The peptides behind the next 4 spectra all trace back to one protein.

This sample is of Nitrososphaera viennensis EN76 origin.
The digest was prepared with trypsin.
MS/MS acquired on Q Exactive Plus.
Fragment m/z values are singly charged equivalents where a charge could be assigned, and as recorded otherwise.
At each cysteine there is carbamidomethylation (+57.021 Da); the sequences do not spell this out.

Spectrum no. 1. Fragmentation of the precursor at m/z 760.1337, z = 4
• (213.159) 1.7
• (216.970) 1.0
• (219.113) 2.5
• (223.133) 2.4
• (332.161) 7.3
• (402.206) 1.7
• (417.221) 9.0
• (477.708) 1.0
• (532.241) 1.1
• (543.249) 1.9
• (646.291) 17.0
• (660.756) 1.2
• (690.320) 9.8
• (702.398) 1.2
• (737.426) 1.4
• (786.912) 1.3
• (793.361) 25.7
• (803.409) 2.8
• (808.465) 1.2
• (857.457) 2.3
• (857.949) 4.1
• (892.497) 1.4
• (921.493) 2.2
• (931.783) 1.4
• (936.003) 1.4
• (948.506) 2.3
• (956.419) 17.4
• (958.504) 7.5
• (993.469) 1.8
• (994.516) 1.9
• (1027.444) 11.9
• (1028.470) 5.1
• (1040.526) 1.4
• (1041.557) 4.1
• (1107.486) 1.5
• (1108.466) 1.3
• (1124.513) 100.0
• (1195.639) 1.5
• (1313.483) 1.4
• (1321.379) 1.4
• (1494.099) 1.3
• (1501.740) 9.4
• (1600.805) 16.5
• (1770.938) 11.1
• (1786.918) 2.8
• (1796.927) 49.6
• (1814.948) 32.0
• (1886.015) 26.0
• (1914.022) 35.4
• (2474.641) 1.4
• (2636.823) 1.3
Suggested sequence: RDAEAFLGEAVDRAVITVPAYFNDNQR
Confidence: confident
Peak identities:
• (213.159) 1.7 = int VI
• (216.970) 1.0 = unknown
• (219.113) 2.5 = int AF
• (223.133) 2.4 = unknown
• (332.161) 7.3 = int PAY
• (402.206) 1.7 = b7++
• (417.221) 9.0 = y3
• (477.708) 1.0 = unknown
• (532.241) 1.1 = y4
• (543.249) 1.9 = b5
• (646.291) 17.0 = y5
• (660.756) 1.2 = unknown
• (690.320) 9.8 = b6
• (702.398) 1.2 = unknown
• (737.426) 1.4 = unknown
• (786.912) 1.3 = unknown
• (793.361) 25.7 = y6
• (803.409) 2.8 = b7
• (808.465) 1.2 = unknown
• (857.457) 2.3 = b16++
• (857.949) 4.1 = unknown
• (892.497) 1.4 = unknown
• (921.493) 2.2 = unknown
• (931.783) 1.4 = unknown
• (936.003) 1.4 = unknown
• (948.506) 2.3 = b18-H2O++
• (956.419) 17.4 = y7
• (958.504) 7.5 = unknown
• (993.469) 1.8 = unknown
• (994.516) 1.9 = unknown
• (1027.444) 11.9 = y8
• (1028.470) 5.1 = unknown
• (1040.526) 1.4 = unknown
• (1041.557) 4.1 = b20++
• (1107.486) 1.5 = y9-NH3
• (1108.466) 1.3 = unknown
• (1124.513) 100.0 = y9
• (1195.639) 1.5 = unknown
• (1313.483) 1.4 = unknown
• (1321.379) 1.4 = unknown
• (1494.099) 1.3 = unknown
• (1501.740) 9.4 = b14
• (1600.805) 16.5 = b15
• (1770.938) 11.1 = unknown
• (1786.918) 2.8 = unknown
• (1796.927) 49.6 = b17-H2O
• (1814.948) 32.0 = b17
• (1886.015) 26.0 = a18
• (1914.022) 35.4 = b18
• (2474.641) 1.4 = unknown
• (2636.823) 1.3 = unknown

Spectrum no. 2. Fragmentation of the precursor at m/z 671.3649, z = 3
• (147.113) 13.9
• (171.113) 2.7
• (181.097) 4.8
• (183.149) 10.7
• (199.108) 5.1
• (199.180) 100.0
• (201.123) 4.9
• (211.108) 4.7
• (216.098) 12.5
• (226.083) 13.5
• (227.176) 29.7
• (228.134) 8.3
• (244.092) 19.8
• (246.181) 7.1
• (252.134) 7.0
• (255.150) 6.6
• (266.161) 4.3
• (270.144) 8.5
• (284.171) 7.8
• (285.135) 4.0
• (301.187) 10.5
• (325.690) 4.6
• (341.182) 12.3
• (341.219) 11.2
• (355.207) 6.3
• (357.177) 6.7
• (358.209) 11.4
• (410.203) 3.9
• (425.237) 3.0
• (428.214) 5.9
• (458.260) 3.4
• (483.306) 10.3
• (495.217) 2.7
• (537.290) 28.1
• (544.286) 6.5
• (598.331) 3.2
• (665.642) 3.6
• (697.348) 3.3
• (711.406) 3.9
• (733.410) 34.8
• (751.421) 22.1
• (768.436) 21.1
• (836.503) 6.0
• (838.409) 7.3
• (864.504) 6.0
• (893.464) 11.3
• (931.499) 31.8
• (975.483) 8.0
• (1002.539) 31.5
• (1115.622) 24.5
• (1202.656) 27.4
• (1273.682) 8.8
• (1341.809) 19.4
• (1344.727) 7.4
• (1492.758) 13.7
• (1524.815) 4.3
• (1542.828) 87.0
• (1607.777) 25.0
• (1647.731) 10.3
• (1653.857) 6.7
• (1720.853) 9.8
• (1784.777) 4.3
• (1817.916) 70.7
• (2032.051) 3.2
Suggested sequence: IINEPTAASLAYGLDKAHK
Confidence: confident
Peak identities:
• (147.113) 13.9 = y1
• (171.113) 2.7 = int GL
• (181.097) 4.8 = int PT-H2O
• (183.149) 10.7 = unknown
• (199.108) 5.1 = int PT
• (199.180) 100.0 = a2
• (201.123) 4.9 = int SL
• (211.108) 4.7 = unknown
• (216.098) 12.5 = int NE-CO
• (226.083) 13.5 = int NE-H2O
• (227.176) 29.7 = b2
• (228.134) 8.3 = int IN
• (244.092) 19.8 = int NE
• (246.181) 7.1 = unknown
• (252.134) 7.0 = int PTA-H2O
• (255.150) 6.6 = unknown
• (266.161) 4.3 = y2-H2O
• (270.144) 8.5 = int PTA
• (284.171) 7.8 = y2
• (285.135) 4.0 = unknown
• (301.187) 10.5 = unknown
• (325.690) 4.6 = unknown
• (341.182) 12.3 = int PTAA
• (341.219) 11.2 = b3
• (355.207) 6.3 = y3
• (357.177) 6.7 = int INE
• (358.209) 11.4 = unknown
• (410.203) 3.9 = unknown
• (425.237) 3.0 = unknown
• (428.214) 5.9 = int PTAAS
• (458.260) 3.4 = unknown
• (483.306) 10.3 = y4
• (495.217) 2.7 = unknown
• (537.290) 28.1 = unknown
• (544.286) 6.5 = unknown
• (598.331) 3.2 = y5
• (665.642) 3.6 = unknown
• (697.348) 3.3 = unknown
• (711.406) 3.9 = unknown
• (733.410) 34.8 = unknown
• (751.421) 22.1 = unknown
• (768.436) 21.1 = y7
• (836.503) 6.0 = unknown
• (838.409) 7.3 = unknown
• (864.504) 6.0 = unknown
• (893.464) 11.3 = y17++
• (931.499) 31.8 = y8
• (975.483) 8.0 = unknown
• (1002.539) 31.5 = y9
• (1115.622) 24.5 = y10
• (1202.656) 27.4 = y11
• (1273.682) 8.8 = y12
• (1341.809) 19.4 = unknown
• (1344.727) 7.4 = y13
• (1492.758) 13.7 = unknown
• (1524.815) 4.3 = y15-H2O
• (1542.828) 87.0 = y15
• (1607.777) 25.0 = unknown
• (1647.731) 10.3 = unknown
• (1653.857) 6.7 = y16-H2O
• (1720.853) 9.8 = unknown
• (1784.777) 4.3 = unknown
• (1817.916) 70.7 = unknown
• (2032.051) 3.2 = unknown

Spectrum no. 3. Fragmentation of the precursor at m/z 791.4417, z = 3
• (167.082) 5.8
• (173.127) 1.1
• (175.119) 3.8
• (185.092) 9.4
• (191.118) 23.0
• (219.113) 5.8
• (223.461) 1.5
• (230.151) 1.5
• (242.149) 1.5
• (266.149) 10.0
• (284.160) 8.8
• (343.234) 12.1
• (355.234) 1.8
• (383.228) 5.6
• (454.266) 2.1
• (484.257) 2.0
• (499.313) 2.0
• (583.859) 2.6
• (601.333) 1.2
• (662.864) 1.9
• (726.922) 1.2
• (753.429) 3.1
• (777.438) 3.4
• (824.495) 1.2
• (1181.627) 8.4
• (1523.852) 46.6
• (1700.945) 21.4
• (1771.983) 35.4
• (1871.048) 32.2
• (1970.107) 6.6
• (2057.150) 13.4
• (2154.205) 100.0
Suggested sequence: AFPSVVAFTKEGQLIVGEPARR
Confidence: confident
Peak identities:
• (167.082) 5.8 = int PS-H2O
• (173.127) 1.1 = unknown
• (175.119) 3.8 = y1
• (185.092) 9.4 = int PS
• (191.118) 23.0 = a2
• (219.113) 5.8 = b2
• (223.461) 1.5 = unknown
• (230.151) 1.5 = int TK
• (242.149) 1.5 = int QL
• (266.149) 10.0 = int PSV-H2O
• (284.160) 8.8 = int PSV
• (343.234) 12.1 = unknown
• (355.234) 1.8 = int QLI
• (383.228) 5.6 = int PSVV
• (454.266) 2.1 = int PSVVA
• (484.257) 2.0 = b5-H2O
• (499.313) 2.0 = y4
• (583.859) 2.6 = unknown
• (601.333) 1.2 = b6
• (662.864) 1.9 = y12++
• (726.922) 1.2 = y13++
• (753.429) 3.1 = unknown
• (777.438) 3.4 = y14++
• (824.495) 1.2 = unknown
• (1181.627) 8.4 = unknown
• (1523.852) 46.6 = unknown
• (1700.945) 21.4 = y15
• (1771.983) 35.4 = y16
• (1871.048) 32.2 = y17
• (1970.107) 6.6 = y18
• (2057.150) 13.4 = y19
• (2154.205) 100.0 = y20

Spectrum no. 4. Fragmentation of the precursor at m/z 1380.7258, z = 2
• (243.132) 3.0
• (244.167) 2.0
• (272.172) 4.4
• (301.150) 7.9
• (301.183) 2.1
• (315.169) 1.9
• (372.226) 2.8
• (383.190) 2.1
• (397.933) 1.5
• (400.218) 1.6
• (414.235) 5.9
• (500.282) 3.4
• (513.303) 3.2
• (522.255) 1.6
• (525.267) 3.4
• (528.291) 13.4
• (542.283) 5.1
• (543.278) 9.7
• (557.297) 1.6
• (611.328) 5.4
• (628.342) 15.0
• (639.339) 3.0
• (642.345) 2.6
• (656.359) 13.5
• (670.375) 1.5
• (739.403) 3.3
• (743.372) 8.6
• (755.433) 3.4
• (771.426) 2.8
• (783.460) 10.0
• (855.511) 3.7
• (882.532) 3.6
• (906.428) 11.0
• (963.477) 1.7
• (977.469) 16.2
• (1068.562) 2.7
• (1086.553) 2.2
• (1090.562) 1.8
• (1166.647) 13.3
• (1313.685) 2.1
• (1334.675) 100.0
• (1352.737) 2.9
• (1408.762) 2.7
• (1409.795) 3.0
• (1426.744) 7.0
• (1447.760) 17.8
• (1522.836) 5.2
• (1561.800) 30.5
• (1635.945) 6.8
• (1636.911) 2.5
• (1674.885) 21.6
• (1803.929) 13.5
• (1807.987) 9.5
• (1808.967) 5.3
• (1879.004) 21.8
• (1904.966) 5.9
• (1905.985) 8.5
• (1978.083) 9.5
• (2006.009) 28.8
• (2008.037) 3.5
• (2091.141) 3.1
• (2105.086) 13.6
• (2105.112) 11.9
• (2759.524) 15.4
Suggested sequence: IELSNVVTTEINLPFLAYDQQAGPK
Confidence: confident
Peak identities:
• (243.132) 3.0 = b2
• (244.167) 2.0 = y2
• (272.172) 4.4 = unknown
• (301.150) 7.9 = int SNV
• (301.183) 2.1 = y3
• (315.169) 1.9 = int LSN
• (372.226) 2.8 = y4
• (383.190) 2.1 = unknown
• (397.933) 1.5 = unknown
• (400.218) 1.6 = int SNVV
• (414.235) 5.9 = int LSNV
• (500.282) 3.4 = y5
• (513.303) 3.2 = unknown
• (522.255) 1.6 = unknown
• (525.267) 3.4 = unknown
• (528.291) 13.4 = unknown
• (542.283) 5.1 = unknown
• (543.278) 9.7 = unknown
• (557.297) 1.6 = b5
• (611.328) 5.4 = unknown
• (628.342) 15.0 = y6
• (639.339) 3.0 = b6-NH3
• (642.345) 2.6 = unknown
• (656.359) 13.5 = b6
• (670.375) 1.5 = unknown
• (739.403) 3.3 = unknown
• (743.372) 8.6 = y7
• (755.433) 3.4 = b7
• (771.426) 2.8 = unknown
• (783.460) 10.0 = unknown
• (855.511) 3.7 = unknown
• (882.532) 3.6 = unknown
• (906.428) 11.0 = y8
• (963.477) 1.7 = unknown
• (977.469) 16.2 = y9
• (1068.562) 2.7 = b10-H2O
• (1086.553) 2.2 = b10
• (1090.562) 1.8 = y10
• (1166.647) 13.3 = unknown
• (1313.685) 2.1 = b12
• (1334.675) 100.0 = y12
• (1352.737) 2.9 = unknown
• (1408.762) 2.7 = b13-H2O
• (1409.795) 3.0 = unknown
• (1426.744) 7.0 = unknown
• (1447.760) 17.8 = y13
• (1522.836) 5.2 = unknown
• (1561.800) 30.5 = y14
• (1635.945) 6.8 = unknown
• (1636.911) 2.5 = unknown
• (1674.885) 21.6 = y15
• (1803.929) 13.5 = y16
• (1807.987) 9.5 = unknown
• (1808.967) 5.3 = unknown
• (1879.004) 21.8 = unknown
• (1904.966) 5.9 = y17
• (1905.985) 8.5 = y17 iso1
• (1978.083) 9.5 = unknown
• (2006.009) 28.8 = y18
• (2008.037) 3.5 = unknown
• (2091.141) 3.1 = unknown
• (2105.086) 13.6 = y19
• (2105.112) 11.9 = unknown
• (2759.524) 15.4 = unknown

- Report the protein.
  Chaperone protein DnaK (dnaK, A0A060HMF2).

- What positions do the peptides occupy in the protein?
  AFPSVVAFTKEGQLIVGEPARR (39-60), RDAEAFLGEAVDRAVITVPAYFNDNQR (105-131), IINEPTAASLAYGLDKAHK (148-166), IELSNVVTTEINLPFLAYDQQAGPK (247-271).

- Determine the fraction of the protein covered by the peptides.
  Of the 612 residues in the protein, the peptides cover 93, or 15%.